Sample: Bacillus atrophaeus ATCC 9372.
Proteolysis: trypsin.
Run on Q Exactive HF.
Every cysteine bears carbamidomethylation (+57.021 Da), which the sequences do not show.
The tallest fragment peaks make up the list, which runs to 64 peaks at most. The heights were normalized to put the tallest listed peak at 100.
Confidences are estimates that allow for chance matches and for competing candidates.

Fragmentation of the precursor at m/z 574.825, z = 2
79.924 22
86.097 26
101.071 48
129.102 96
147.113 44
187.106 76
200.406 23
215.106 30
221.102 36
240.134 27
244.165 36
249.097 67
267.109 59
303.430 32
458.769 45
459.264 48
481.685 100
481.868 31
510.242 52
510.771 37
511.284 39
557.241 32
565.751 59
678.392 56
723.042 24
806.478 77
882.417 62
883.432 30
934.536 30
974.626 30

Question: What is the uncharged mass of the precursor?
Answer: 1147.635 Da, the result of (m/z minus 1.00728) times 2.

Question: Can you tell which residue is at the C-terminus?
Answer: It is lysine (K).

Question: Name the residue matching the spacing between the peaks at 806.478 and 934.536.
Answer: The step is 128.058; glutamine (Q) has residue mass 128.059 and matches it.

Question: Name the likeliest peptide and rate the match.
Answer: DVQKEVFRK
Est. probability: 99%
Also possible: -

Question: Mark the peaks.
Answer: {"101.07": "immonium Q", "129.10": "y1-H2O+", "147.11": "y1+", "187.11": "a2+", "215.11": "b2+", "458.77": "y7-H2O++", "459.26": "y7-NH3++", "678.39": "y5+", "806.48": "y6+", "934.54": "y7+"}

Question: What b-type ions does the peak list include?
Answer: b2.